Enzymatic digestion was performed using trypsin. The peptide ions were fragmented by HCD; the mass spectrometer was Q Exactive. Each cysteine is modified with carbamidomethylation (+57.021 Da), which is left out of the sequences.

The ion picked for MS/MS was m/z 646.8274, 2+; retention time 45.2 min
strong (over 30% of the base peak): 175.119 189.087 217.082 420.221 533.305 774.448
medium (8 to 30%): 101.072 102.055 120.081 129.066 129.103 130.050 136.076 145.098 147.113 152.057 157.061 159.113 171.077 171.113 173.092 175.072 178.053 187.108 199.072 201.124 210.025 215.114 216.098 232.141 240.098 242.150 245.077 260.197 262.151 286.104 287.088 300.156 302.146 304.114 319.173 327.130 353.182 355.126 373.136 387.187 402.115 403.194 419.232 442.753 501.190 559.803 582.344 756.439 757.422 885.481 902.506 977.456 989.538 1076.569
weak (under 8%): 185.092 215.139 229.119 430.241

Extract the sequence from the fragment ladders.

Since the precursor at m/z 646.8274 has charge 2+, its neutral mass is 1291.640 Da.

Reading the y ions from the C-terminus, with water plus a proton (19.018) as the start:
y1 175.119: +156.101 = R
y2 232.141: +57.022 = G
y3 319.173: +87.032 = S
y4 420.221: +101.048 = T
y5 533.305: +113.084 = L/I
y7 774.448: +241.143 = a gap that may be L/I + Q (this step gives no order)
y8 902.506: +128.058 = Q
y9 989.538: +87.032 = S
y10 1076.569: +87.031 = S
MH+ exceeds the last y ion by 216.08, corresponding to a gap that may be D + T, or E + S (this step gives no order)

b series, read from the N-terminus, starting from a proton (1.007):
b2 217.082: +216.075 = a gap that may be D + T, or E + S (this step gives no order)
b3 304.114: +87.032 = S

Together the steps give [216.075]SSQ[241.143]LTSGR, with each open stretch written as its mass. Read L as L or I.

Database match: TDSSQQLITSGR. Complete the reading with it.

216.075 = TD (calculated 216.075)
241.143 = QL (calculated 241.143)
The peptide's calculated mass is 1291.637 Da.

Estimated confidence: very strong, 99%
Annotation: 101.072 is imm(Q), 157.061 is internal SS-H2O, 175.072 is internal SS, 175.119 is y(1), 189.087 is a(2), 199.072 is b(2)-H2O, 215.114 is y(2)-NH3, 215.139 is internal IT, 216.098 is internal SQ, 217.082 is b(2), 232.141 is y(2), 242.150 is internal QL, 286.104 is b(3)-H2O, 302.146 is y(3)-NH3, 304.114 is b(3), 319.173 is y(3), 373.136 is b(4)-H2O, 403.194 is y(4)-NH3, 420.221 is y(4), 442.753 is y(8)-H2O^2+, 501.190 is b(5)-H2O, 533.305 is y(5), 756.439 is y(7)-H2O, 757.422 is y(7)-NH3, 774.448 is y(7), 885.481 is y(8)-NH3, 902.506 is y(8), 989.538 is y(9), 1076.569 is y(10)